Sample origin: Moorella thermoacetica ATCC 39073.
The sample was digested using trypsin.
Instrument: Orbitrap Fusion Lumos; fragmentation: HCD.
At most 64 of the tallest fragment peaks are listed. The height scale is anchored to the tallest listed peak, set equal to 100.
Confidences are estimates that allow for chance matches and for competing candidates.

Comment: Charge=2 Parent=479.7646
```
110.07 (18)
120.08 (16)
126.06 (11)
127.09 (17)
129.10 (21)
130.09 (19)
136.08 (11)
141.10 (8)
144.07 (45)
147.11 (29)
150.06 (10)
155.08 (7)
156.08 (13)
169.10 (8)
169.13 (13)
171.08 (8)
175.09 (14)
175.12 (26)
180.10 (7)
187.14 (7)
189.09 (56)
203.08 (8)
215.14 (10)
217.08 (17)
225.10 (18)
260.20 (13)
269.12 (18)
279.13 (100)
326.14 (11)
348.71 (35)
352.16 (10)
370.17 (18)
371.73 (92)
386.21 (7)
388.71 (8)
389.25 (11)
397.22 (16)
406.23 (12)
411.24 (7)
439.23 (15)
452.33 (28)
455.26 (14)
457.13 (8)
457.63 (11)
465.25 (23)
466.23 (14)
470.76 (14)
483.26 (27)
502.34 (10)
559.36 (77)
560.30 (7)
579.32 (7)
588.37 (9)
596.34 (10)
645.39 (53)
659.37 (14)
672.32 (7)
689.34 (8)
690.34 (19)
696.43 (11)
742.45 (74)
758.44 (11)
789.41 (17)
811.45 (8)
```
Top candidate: DTPGNTLIK - 99%
Explained intensity: 38%
Backbone bonds with an ion: 5 of 8
Residues whose order the peaks leave open: D1-T2, N5-L7
Peaks accounted for:
```
110.07 (18) [?]
120.08 (16) [?]
126.06 (11) [?]
127.09 (17) [?]
129.10 (21) [y1-H2O+]
130.09 (19) [y1-NH3+]
136.08 (11) [?]
141.10 (8) [?]
144.07 (45) [?]
147.11 (29) [y1+]
150.06 (10) [?]
155.08 (7) [?]
156.08 (13) [?]
169.10 (8) [?]
169.13 (13) [?]
171.08 (8) [?]
175.09 (14) [?]
175.12 (26) [?]
180.10 (7) [?]
187.14 (7) [?]
189.09 (56) [a2+]
203.08 (8) [?]
215.14 (10) [?]
217.08 (17) [b2+]
225.10 (18) [?]
260.20 (13) [y2+]
269.12 (18) [internal PGN]
279.13 (100) [?]
326.14 (11) [?]
348.71 (35) [?]
352.16 (10) [?]
370.17 (18) [internal TPGN]
371.73 (92) [y7++]
386.21 (7) [internal GNTL]
388.71 (8) [?]
389.25 (11) [?]
397.22 (16) [?]
406.23 (12) [?]
411.24 (7) [?]
439.23 (15) [?]
452.33 (28) [?]
455.26 (14) [?]
457.13 (8) [?]
457.63 (11) [?]
465.25 (23) [?]
466.23 (14) [?]
470.76 (14) [prec-H2O++]
483.26 (27) [internal PGNTL]
502.34 (10) [?]
559.36 (77) [?]
560.30 (7) [?]
579.32 (7) [?]
588.37 (9) [y5+]
596.34 (10) [internal PGNTLI]
645.39 (53) [y6+]
659.37 (14) [?]
672.32 (7) [?]
689.34 (8) [?]
690.34 (19) [?]
696.43 (11) [?]
742.45 (74) [y7+]
758.44 (11) [?]
789.41 (17) [?]
811.45 (8) [?]
```